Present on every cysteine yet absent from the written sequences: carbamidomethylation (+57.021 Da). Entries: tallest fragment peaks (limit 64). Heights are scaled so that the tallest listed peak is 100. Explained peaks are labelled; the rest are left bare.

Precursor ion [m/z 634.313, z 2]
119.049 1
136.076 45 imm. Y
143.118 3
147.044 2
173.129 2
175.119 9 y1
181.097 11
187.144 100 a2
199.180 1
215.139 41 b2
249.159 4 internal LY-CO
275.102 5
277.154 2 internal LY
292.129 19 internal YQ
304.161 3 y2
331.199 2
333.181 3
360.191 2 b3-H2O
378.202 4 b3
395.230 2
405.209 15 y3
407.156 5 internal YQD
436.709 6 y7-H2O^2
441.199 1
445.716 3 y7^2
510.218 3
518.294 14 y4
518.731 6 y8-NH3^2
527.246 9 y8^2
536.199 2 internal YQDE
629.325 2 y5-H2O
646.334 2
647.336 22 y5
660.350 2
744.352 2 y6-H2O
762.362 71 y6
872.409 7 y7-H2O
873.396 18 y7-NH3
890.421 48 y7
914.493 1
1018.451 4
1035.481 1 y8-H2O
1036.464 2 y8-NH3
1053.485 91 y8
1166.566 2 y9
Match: TLYQDEITER (firm, 99%)
Molecular formula: C54H86N14O21 | Theoretical neutral mass: 1266.6092 Da | Matched intensity: 92% | Bond coverage: 9 of 9 | Observed mass: 1266.611 Da | Order not shown by the fragments: none

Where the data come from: Biological source: Homo sapiens. Fragmentation used: HCD.